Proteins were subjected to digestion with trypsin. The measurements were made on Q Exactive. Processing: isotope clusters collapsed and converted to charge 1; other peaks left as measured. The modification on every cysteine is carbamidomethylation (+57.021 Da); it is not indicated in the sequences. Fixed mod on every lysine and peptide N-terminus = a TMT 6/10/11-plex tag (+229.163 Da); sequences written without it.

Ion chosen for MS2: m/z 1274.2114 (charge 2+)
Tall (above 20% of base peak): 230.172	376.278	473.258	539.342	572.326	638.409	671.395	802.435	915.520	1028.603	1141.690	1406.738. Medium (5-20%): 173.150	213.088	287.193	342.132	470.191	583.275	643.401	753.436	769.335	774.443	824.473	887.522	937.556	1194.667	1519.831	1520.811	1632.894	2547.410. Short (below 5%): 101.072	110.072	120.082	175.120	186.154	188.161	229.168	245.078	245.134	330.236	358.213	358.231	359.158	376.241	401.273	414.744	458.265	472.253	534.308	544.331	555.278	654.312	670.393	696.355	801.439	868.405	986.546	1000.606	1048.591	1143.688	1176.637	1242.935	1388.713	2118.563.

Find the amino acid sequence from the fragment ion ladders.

Neutral mass 2546.408 Da (precursor m/z 1274.2114, 2+).

Reading the y ions from the C-terminus, with water plus a proton (19.018) as the start:
y1 376.278: +357.260 = K(+229.16)
y2 539.342: +163.064 = Y
y3 638.409: +99.067 = V
y4 753.436: +115.027 = D
y5 824.473: +71.037 = A
y6 937.556: +113.083 = L/I
y8 1194.667: +257.111 = a gap that fits A + W, or E + Q (order open)
y10 1406.738: +212.071 = a gap that fits D + P (order open)
y11 1519.831: +113.093 = L/I
From the end of the y ladder to the whole peptide (MH+): 1027.58 = an unread stretch

Beginning at a proton (1.007), read the b ions from the N-terminus:
b1 287.193: +286.186 = G with the terminal +229.16
b2 358.231: +71.038 = A
b3 473.258: +115.027 = D
b4 572.326: +99.068 = V
b5 671.395: +99.069 = V
b6 802.435: +131.040 = M
b7 915.520: +113.085 = L/I
b8 1028.603: +113.083 = L/I
b9 1141.690: +113.087 = L/I

What the steps support is GADVVMLLL[212.071 Da][257.111 Da]LADVYK; they leave the rest open. I and L are not distinguished.

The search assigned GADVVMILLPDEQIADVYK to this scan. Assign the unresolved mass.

212.071: PD, 212.080 by calculation
257.111: EQ, 257.101 by calculation
The whole peptide comes to 2546.407 Da, against 2546.408 measured.

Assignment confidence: very high
Annotation: y1 (376.278) | y2 (539.342) | y3 (638.409) | y4 (753.436) | y5 (824.473) | y6 (937.556) | y8 (1194.667) | y10 (1406.738) | y11 (1519.831) | b1 (287.193) | b2 (358.231) | b3 (473.258) | b4 (572.326) | b5 (671.395) | b6 (802.435) | b7 (915.520) | b8 (1028.603) | b9 (1141.690) | y7-NH3 (1048.591) | a2 (330.236) | a4 (544.331) | a5 (643.401) | a6 (774.443) | a7 (887.522) | a8 (1000.606) | precursor (2547.410) | int. PD (213.088) | int. DE (245.078) | int. MI (245.134) | int. PDE (342.132) | int. PDEQ (470.191) | int. PDEQI (583.275) | int. PDEQIA (654.312) | imm(Q) (101.072) | whole tag (230.172)